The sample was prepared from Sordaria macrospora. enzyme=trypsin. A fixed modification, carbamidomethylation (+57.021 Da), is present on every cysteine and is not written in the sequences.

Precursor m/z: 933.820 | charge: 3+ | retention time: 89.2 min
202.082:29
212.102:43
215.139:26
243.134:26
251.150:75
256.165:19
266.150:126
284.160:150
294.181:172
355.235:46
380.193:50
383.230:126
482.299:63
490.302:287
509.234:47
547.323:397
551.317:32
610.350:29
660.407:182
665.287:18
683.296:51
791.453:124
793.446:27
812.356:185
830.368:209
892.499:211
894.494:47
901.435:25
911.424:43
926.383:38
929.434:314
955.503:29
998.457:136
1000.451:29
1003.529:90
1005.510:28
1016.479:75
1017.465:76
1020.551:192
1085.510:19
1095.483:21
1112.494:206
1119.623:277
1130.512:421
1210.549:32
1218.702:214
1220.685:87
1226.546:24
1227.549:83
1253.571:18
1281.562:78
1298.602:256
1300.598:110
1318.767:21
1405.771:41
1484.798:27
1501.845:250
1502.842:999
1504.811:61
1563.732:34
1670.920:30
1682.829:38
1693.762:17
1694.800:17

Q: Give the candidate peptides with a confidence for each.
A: LHEESSFVSNPAPSVVVQTMLGPVFK
Probability correct: 99%

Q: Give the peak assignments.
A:
- 294.181: y2
- 490.302: y4
- 547.323: y5
- 660.407: y6
- 791.453: y7
- 892.499: y8
- 1020.551: y9
- 1119.623: y10
- 1218.702: y11
- 1501.845: y14
- 251.150: b2
- 380.193: b3
- 509.234: b4
- 683.296: b6
- 830.368: b7
- 929.434: b8
- 1130.512: b10
- 1298.602: b12
- 1003.529: y9-NH3
- 665.287: b6-H2O
- 812.356: b7-H2O
- 911.424: b8-H2O
- 998.457: b9-H2O
- 1112.494: b10-H2O
- 1563.732: b15-H2O
- 901.435: a8
- 202.082: internal-SN
- 212.102: internal-NP
- 266.150: internal-PAP
- 284.160: internal-PSV
- 383.230: internal-PSVV
- 482.299: internal-PSVVV
- 551.317: internal-PAPSVV

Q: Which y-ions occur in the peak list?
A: y2, y4, y5, y6, y7, y8, y9, y10, y11 and y14.

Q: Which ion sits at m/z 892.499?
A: At m/z 892.499 the ion is y8, which denotes the last 8 residues (TMLGPVFK), charge 1+.

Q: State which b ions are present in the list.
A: b2, b3, b4, b6, b7, b8, b10 and b12.

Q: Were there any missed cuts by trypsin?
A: Count: 0.